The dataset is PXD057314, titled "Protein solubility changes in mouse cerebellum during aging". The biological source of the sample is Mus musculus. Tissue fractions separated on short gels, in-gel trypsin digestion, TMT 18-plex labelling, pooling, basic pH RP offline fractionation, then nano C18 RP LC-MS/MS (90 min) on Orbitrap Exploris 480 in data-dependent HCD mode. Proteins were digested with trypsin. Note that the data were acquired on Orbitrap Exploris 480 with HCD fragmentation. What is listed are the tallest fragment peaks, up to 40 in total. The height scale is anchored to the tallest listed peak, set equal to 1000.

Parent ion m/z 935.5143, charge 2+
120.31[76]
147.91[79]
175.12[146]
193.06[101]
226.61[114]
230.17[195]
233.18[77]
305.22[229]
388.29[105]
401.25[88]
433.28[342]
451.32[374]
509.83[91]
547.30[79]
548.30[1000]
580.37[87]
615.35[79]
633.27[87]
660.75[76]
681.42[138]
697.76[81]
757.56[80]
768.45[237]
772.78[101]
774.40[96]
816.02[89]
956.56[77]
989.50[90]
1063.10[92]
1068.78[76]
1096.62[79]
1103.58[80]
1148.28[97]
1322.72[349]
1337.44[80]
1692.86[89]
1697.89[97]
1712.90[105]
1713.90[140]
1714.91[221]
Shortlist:
- [TMTpro]-QDPETNLSTEK[TMTpro] [99%]
PTMs: a TMTpro tag on the N-terminus and a TMTpro tag on K11
Elemental formula: C67[13C]14H134N16[15N]4O29
Calculated mass: 1868.9977 Da
Precursor error: +8.8 ppm
Matched intensity: 51%
Bond coverage: 8 of 10
Source protein: Kinesin-like protein KIF1B (Kif1b, Q60575)
Residues: 230-240
Neutral mass: 1869.014 Da
Fragment ions: 548.30 b2, 451.32 y1, 1322.72 y9, 433.28 b1, 768.45 y4, 305.22 whole tag, 681.42 y3, 774.40 b4, 989.50 b6, 580.37 y2, 1096.62 y7